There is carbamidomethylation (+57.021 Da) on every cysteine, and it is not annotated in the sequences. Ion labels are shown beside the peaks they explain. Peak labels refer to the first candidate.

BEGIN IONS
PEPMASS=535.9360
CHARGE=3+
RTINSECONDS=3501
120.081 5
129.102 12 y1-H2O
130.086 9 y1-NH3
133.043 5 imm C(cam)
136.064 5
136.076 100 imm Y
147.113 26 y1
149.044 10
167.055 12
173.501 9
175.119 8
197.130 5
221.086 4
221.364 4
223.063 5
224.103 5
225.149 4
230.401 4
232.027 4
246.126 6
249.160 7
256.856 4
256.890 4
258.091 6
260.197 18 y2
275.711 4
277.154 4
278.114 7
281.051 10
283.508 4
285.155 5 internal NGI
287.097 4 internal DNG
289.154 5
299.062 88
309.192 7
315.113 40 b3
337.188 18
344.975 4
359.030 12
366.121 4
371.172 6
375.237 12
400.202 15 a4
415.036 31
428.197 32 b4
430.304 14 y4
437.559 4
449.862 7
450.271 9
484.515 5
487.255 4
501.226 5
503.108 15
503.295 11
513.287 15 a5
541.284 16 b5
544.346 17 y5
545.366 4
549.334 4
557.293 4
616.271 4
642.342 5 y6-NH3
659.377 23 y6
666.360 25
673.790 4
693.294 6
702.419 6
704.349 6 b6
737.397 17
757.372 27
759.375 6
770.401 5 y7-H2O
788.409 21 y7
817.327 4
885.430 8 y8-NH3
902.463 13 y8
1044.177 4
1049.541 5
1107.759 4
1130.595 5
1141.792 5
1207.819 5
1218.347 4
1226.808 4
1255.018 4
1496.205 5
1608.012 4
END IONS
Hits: {"GPCIIYNEDNGIIK": "very strong"}
Modified residues: only the fixed ones; Elemental formula: C70H112N18O23S; Calculated mass: 1604.7868 Da; Precursor error: -0.4 ppm; Backbone bonds with an ion: 10 of 13; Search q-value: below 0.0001; Precursor neutral mass: 1604.786 Da
Further peaks fit a co-eluting peptide: KLEAAEDIAYQLSR/3 at m/z 536.29, with 175.119: y1 | 375.237: y3 | 503.295: y4 | 666.360: y5 | 737.397: y6 | 757.372: b7

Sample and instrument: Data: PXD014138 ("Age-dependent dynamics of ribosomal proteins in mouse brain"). This one is from Mus musculus. Recorded for this sample: strain: CD-1 IGS. Proteins were digested with trypsin. MS used: Orbitrap Fusion.